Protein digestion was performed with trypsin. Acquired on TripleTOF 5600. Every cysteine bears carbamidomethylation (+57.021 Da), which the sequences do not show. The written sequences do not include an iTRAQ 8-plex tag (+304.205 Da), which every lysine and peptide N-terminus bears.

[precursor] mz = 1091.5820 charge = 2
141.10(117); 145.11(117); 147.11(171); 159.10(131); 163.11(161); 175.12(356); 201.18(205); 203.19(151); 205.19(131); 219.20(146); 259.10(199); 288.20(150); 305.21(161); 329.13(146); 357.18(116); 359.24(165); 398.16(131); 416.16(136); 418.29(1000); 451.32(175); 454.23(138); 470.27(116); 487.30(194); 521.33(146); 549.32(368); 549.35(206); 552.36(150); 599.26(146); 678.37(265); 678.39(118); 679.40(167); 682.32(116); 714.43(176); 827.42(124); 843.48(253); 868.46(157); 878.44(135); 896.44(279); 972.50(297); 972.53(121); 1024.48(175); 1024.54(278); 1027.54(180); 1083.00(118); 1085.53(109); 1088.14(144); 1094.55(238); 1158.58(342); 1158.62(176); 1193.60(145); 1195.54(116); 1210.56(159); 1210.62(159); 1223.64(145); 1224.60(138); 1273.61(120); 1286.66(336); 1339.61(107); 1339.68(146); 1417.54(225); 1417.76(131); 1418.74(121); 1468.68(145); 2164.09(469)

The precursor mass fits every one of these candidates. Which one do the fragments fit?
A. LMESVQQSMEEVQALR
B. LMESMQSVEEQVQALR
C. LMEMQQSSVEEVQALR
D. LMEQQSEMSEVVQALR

Answer: B
Compare the matched b and y ions: 6 for A, 15 for B, 6 for C and 6 for D.

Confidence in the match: confident
Identified fragments: y1 175.12, y2 288.20, y3 359.24, b1 418.29, y4-NH3 470.27, y4 487.30, a2 521.33, b3 678.37, y6 714.43, y7 843.48, a5 868.46, b5-H2O 878.44, b5 896.44, y8 972.50, y10 1158.62, b8-NH3 1193.60, b8 1210.62, y11 1286.66, b9 1339.68, b10 1468.68